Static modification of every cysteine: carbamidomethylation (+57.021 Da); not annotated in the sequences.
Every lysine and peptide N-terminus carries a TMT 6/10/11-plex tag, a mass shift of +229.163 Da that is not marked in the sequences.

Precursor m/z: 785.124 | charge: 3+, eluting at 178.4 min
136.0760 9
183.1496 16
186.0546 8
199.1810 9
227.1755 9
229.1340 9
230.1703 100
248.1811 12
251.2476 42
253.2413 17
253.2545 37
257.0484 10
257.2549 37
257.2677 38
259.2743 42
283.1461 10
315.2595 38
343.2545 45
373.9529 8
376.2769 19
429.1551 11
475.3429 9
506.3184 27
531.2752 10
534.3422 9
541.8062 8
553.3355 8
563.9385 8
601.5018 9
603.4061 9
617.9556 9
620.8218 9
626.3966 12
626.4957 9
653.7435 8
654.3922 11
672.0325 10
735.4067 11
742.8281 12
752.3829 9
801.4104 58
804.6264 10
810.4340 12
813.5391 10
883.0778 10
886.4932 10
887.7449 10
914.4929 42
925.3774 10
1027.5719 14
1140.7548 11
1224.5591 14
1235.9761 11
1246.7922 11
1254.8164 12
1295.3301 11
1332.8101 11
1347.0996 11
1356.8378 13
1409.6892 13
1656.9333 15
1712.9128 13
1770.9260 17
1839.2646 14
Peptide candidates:
- WDNVGLLIEPSSPLQVK (prob. 99%)
Mods: only the fixed ones; Molecular formula: C103[13C]8H179N23[15N]2O30; Monoisotopic mass: 2352.3459 Da; Intensity explained: 26%; Bond coverage: 8 of 16; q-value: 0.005; Measured neutral mass: 2352.350 Da; Order not shown by the fragments: W1-D2, N3-G5, I8-S12, P13-L14
Fragment ions: {"y1+": 376.2769, "y2+": 475.3429, "y3+": 603.4061, "y5+": 813.5391, "b2+": 531.2752, "b5+": 801.4104, "b6+": 914.4929, "b7+": 1027.5719, "a6+": 886.4932, "tag ion": 230.1703}

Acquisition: Derived from Mytilus galloprovincialis. The study tests how two cryoprotectants, dimethyl sulfoxide and ethylene glycol, affect Mediterranean mussel oocytes, either alone with flash freezing or followed by monitored slow freezing, against seawater controls. Oocytes from four females were split into five treatments. The 20 samples were TMT-labelled and pooled, so each run holds a mix of conditions. Experimental condition: material: oocytes; multiplexed conditions: seawater control, DMSO 1.5 M, ethylene glycol 1.5 M, each cryoprotectant with flash freezing or monitored slow freezing; fraction: 6. Peptides were produced with trypsin as the protease. Tandem mass spectra were obtained on LTQ Orbitrap Elite.